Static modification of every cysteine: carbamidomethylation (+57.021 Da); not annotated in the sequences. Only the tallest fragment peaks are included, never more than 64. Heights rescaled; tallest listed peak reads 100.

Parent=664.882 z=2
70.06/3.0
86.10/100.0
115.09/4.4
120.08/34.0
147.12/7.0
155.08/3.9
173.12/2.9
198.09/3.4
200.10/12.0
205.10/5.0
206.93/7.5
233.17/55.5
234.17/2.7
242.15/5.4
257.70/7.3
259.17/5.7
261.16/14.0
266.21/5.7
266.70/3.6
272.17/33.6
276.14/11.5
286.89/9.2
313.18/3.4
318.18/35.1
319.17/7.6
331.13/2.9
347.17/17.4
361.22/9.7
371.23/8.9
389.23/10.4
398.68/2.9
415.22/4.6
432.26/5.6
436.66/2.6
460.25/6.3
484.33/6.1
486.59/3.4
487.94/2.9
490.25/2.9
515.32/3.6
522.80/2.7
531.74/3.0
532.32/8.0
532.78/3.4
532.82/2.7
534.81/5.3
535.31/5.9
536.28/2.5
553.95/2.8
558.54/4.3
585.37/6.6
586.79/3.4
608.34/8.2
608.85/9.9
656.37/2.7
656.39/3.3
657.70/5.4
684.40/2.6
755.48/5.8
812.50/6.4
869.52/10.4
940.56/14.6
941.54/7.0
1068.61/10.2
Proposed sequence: IFGAAGGGLTLVPR [high, 99%]
Formula: C61H101N17O16; Backbone bonds with an ion: 10 of 13; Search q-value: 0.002; Source protein: Uncharacterized protein (BOLC9T55136H, A0A3P6DF70); Location: 43-56; Organism: Brassica oleracea; Measured neutral mass: 1327.749 Da; Residues the ladder does not order: G8-L9, L11-V12, P13-R14
Peaks accounted for: imm(P) (70.06) | imm(L/I) (86.10) | imm(F) (120.08) | internal GAA (200.10) | internal FG (205.10) | a2 (233.17) | b2 (261.16) | y2 (272.17) | internal FGA (276.14) | b3 (318.18) | internal FGAA (347.17) | a4 (361.22) | b4 (389.23) | a5 (432.26) | b5 (460.25) | y4 (484.33) | y12++ (534.81) | y12++ isotope (535.31) | y5 (585.37) | y13++ (608.34) | y13++ isotope (608.85) | p-NH3++ (656.37) | y7 (755.48) | y8 (812.50) | y9 (869.52) | y10 (940.56) | y12 (1068.61)

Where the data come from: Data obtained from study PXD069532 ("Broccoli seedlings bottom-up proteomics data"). Sample organism: Brassica oleracea var. italica. Bottom-up proteomics of broccoli seedlings pre-treated with a biostimulant and then exposed to salt stress. Three replicates per treatment were analysed. Sample conditions: material: seedlings. Protease used: trypsin. Instrument = 6550 iFunnel Q-TOF LC/MS; fragmentation = HCD.